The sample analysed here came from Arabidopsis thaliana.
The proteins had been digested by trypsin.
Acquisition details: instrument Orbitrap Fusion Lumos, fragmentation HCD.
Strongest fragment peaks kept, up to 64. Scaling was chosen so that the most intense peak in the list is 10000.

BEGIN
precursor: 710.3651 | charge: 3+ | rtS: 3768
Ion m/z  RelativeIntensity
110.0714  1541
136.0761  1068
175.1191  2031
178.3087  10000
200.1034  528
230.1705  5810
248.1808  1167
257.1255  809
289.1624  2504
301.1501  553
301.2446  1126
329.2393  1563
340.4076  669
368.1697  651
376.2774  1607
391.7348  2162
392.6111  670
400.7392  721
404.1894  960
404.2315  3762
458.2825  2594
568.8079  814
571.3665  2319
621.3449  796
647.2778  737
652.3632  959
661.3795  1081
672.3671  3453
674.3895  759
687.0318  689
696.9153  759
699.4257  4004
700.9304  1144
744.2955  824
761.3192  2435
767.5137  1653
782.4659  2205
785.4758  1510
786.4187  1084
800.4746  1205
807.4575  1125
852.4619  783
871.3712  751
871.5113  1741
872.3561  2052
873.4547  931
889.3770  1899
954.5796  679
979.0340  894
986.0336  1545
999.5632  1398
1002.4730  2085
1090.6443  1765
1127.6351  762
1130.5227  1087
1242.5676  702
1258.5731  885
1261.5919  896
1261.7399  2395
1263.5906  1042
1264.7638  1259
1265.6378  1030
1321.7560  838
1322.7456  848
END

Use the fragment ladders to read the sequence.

The neutral mass calculated from the precursor m/z 710.3651 and charge 3+ is 2128.073 Da.

With water plus a proton (19.018) as the starting point, the y ladder from the C-terminus reads:
y1 175.1191: +156.1013 = R
y2 289.1624: +114.0433 = N
y3 404.1894: +115.0270 = D
y5 647.2778: +243.0884 = perhaps D + Q, or E + N, or G + W (order unknown)
y6 761.3192: +114.0414 = N
y7 889.3770: +128.0578 = Q
y9 1130.5227: +241.1457 = perhaps L/I + Q (order unknown)
y10 1258.5731: +128.0504 = Q
What is left from the last y ion to MH+: 870.51 = residues not identified by this step

Series: b; read from: N-terminus; start: a proton (1.007):
b2 458.2825: +457.2752 = perhaps D + L/I, or E + V, or M + P, after taking off the terminal +229.16 (order unknown)
b3 571.3665: +113.0840 = L/I
b4 699.4257: +128.0592 = Q
b5 800.4746: +101.0489 = T
b6 871.5113: +71.0367 = A
b7 999.5632: +128.0519 = Q
b8 1127.6351: +128.0719 = Q

Between the cleavages of b 1127.6351 and y 889.3770, by the precursor mass: 113.08 = L/I

These singly charged ions give only part of the sequence: <457.2752>LQTAQQLQN<243.0884>DNR. Leu and Ile weigh the same, so both are written L.

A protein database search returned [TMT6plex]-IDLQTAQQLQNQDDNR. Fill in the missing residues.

457.2752: [TMT6plex]-ID, 457.274 by calculation
243.0884: QD, 243.086 by calculation
The peptide's calculated mass is 2128.071 Da.

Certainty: firm, 99%
Fragment assignments: 175.1191 is y1, 230.1705 is cleaved tag, 289.1624 is y2, 301.1501 is int QTA, 404.1894 is y3, 458.2825 is b2, 571.3665 is b3, 647.2778 is y5, 699.4257 is b4, 744.2955 is y6-NH3, 761.3192 is y6, 782.4659 is b5-H2O, 800.4746 is b5, 871.3712 is y7-H2O, 871.5113 is b6, 872.3561 is y7-NH3, 889.3770 is y7, 999.5632 is b7, 1127.6351 is b8, 1130.5227 is y9, 1258.5731 is y10